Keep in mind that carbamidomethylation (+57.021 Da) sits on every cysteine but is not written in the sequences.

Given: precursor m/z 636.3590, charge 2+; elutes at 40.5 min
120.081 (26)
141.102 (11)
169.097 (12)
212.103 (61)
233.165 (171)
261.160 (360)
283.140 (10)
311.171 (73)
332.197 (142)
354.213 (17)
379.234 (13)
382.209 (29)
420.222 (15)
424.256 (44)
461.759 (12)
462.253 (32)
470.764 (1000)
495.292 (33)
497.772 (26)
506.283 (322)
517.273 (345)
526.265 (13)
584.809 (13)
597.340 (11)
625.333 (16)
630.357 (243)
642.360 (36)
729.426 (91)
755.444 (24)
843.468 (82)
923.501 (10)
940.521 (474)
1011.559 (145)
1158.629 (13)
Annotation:
- y4+, 420.22
- y5+, 517.27
- y6+, 630.36
- y7+, 729.43
- y8+, 843.47
- y9+, 940.52
- y9++, 470.76
- y10+, 1011.56
- y10++, 506.28
- y11+, 1158.63
- b2+, 261.16
- b3+, 332.20
- b6+, 642.36
- b7+, 755.44
- y9-NH3+, 923.50
- y9-H2O++, 461.76
- y9-NH3++, 462.25
- y10-NH3++, 497.77
- b5-NH3+, 526.27
- b6-NH3+, 625.33
- a2+, 233.17
- internal AP-CO, 141.10
- internal AP, 169.10
- internal PN, 212.10
- internal APN, 283.14
- internal PNV, 311.17
- internal APNV, 382.21
- internal PNVL, 424.26
- F immonium, 120.08
First choice: LFAPNVLPRTGS
Estimated confidence: confident
Runners-up: n/a
Modified residues: none; Elemental formula: C58H94N16O16; Calculated mass: 1270.7034 Da; Mass error: +0.1 ppm; Matched intensity: 98%; Precursor neutral mass: 1270.703 Da; Residues whose order the peaks leave open: R9-S12

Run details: Fragmentation used: HCD. Material: synthetic peptides.